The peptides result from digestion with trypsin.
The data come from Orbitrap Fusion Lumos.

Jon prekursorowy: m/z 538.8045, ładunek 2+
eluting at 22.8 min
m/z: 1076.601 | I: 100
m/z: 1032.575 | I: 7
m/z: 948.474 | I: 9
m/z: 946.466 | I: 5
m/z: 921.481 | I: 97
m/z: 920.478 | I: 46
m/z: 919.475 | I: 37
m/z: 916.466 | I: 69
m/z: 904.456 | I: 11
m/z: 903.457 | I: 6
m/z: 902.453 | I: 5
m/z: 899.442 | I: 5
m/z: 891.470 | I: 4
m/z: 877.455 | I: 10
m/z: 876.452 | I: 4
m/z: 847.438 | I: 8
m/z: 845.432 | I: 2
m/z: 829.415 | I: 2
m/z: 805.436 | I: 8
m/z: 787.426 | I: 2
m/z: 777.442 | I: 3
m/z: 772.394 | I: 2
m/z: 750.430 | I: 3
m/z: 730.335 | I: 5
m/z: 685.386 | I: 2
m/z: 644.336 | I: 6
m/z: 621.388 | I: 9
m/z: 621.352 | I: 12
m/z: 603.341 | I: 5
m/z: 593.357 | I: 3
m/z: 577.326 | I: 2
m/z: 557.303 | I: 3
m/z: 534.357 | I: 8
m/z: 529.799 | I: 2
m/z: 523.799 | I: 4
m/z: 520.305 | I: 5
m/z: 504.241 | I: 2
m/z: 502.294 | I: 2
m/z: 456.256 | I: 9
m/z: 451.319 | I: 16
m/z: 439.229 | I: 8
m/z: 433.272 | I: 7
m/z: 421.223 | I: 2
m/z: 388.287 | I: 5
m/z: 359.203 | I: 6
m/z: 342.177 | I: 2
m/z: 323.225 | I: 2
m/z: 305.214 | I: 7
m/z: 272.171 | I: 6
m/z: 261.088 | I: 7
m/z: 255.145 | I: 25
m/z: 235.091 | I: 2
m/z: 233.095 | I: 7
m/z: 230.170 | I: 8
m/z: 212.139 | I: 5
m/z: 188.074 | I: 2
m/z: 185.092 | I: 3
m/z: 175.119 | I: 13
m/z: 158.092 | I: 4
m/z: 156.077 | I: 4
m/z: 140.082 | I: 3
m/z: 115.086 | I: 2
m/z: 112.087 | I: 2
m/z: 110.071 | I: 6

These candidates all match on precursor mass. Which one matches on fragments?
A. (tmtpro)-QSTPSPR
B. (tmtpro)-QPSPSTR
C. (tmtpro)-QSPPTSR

A

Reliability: almost certain, 99%
Peak assignments: 1076.601 (prec), 255.145 (y2-NH3), 175.119 (y1), 621.352 (b3), 456.256 (y4), 439.229 (y4-NH3), 805.436 (b5), 433.272 (b1), 305.214 (tag ion), 272.171 (y2), 644.336 (y6), 359.203 (y3), 603.341 (b3-H2O), 520.305 (b2), 158.092 (y1-NH3), 557.303 (y5), 593.357 (a3), 777.442 (a5), 529.799 (prec-H2O 2+), 112.087 (imm(R-NH3)), 787.426 (b5-H2O), 342.177 (y3-NH3), 502.294 (b2-H2O)